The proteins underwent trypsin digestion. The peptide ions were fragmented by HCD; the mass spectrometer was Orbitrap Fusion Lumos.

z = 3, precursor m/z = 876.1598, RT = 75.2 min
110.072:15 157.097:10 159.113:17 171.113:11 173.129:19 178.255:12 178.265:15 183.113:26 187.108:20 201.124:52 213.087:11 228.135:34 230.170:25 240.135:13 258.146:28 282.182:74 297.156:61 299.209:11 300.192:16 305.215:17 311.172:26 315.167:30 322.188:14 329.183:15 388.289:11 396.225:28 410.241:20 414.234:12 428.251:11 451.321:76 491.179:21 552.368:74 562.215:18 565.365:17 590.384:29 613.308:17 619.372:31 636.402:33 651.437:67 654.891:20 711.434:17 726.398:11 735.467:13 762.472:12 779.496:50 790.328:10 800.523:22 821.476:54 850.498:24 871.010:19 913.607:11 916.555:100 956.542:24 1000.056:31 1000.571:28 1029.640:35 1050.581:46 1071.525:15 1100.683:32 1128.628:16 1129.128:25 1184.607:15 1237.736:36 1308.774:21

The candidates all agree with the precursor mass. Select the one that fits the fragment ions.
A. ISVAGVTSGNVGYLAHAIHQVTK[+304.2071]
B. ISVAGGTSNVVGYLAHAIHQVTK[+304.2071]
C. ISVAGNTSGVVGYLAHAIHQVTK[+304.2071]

ISVAGVTSGNVGYLAHAIHQVTK[+304.2071], labeled A. How many b and y ions does each candidate match? 21 for A, 18 for B and 18 for C.

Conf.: 99%
Ion assignments:
Imm-H: 110.072
int. GV: 157.097
int. SV-CO: 159.113
int. VA: 171.113
a2: 173.129
b2-H2O: 183.113
int. SV: 187.108
b2: 201.124
int. QV: 228.135
int. SVA-H2O: 240.135
int. SVA: 258.146
b3-H2O: 282.182
b3: 300.192
tag ion: 305.215
int. QVT-H2O: 311.172
int. SVAG: 315.167
int. LAH: 322.188
int. QVT: 329.183
b5-H2O: 410.241
b5: 428.251
y1: 451.321
y2: 552.368
y8(2+): 619.372
y3: 651.437
y9(2+): 654.891
y10(2+): 711.434
y4-NH3: 762.472
y4: 779.496
y12(2+): 821.476
y13(2+): 871.010
y5: 916.555
y15(2+): 956.542
y16(2+): 1000.056
y6: 1029.640
y17(2+): 1050.581
y7: 1100.683
y19(2+): 1128.628
y19(2+) 13C: 1129.128
y8: 1237.736
y9: 1308.774